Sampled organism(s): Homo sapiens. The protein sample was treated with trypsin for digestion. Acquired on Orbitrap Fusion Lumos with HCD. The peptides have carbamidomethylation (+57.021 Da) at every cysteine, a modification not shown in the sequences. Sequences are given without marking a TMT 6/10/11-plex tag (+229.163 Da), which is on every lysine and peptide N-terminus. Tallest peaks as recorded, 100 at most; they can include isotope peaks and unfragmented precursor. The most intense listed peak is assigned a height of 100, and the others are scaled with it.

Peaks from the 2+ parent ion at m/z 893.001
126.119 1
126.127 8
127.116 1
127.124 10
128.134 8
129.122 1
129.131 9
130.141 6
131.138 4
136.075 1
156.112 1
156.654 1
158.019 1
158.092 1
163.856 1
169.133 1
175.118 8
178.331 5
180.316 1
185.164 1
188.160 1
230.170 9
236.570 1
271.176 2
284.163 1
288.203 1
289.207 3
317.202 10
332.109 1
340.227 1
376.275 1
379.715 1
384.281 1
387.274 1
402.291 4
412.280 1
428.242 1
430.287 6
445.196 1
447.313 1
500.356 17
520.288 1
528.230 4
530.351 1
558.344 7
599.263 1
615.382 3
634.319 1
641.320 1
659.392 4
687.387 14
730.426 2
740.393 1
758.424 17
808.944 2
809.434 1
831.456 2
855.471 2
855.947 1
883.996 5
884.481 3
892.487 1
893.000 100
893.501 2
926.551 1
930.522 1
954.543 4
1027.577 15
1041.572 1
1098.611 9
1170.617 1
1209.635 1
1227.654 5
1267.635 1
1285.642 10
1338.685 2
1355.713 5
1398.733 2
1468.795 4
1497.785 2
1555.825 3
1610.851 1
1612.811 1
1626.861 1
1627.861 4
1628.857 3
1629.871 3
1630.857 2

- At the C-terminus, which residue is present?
  R, arginine.

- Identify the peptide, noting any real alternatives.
  SIQEAPVSEDLVIR
Posterior probability: 99%
Other candidates: nothing close

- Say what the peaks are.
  {"126.119": "reporter ion", "126.127": "reporter ion", "127.124": "reporter ion", "128.134": "reporter ion", "129.131": "reporter ion", "130.141": "reporter ion", "131.138": "reporter ion", "158.092": "y1-NH3", "175.118": "y1", "230.170": "intact tag", "271.176": "y2-NH3", "288.203": "y2", "289.207": "a1", "317.202": "b1", "332.109": "internal SED", "387.274": "y3", "402.291": "a2", "412.280": "b2-H2O", "430.287": "b2", "500.356": "y4", "528.230": "internal PVSED", "530.351": "a3", "558.344": "b3", "615.382": "y5", "659.392": "a4", "687.387": "b4", "730.426": "a5", "758.424": "b5", "831.456": "y7", "855.471": "b6", "883.996": "parent-H2O^2", "884.481": "parent-NH3^2", "893.000": "parent^2", "893.501": "parent^2 13C", "926.551": "a7", "930.522": "y8", "954.543": "b7", "1027.577": "y9", "1041.572": "b8", "1098.611": "y10", "1170.617": "b9", "1209.635": "y11-H2O", "1227.654": "y11", "1267.635": "b10-H2O", "1285.642": "b10", "1338.685": "y12-NH3", "1355.713": "y12", "1398.733": "b11", "1468.795": "y13", "1497.785": "b12"}

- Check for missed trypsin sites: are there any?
  It has none.

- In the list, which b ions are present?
  b1, b2, b3, b4, b5, b6, b7, b8, b9, b10, b11 and b12.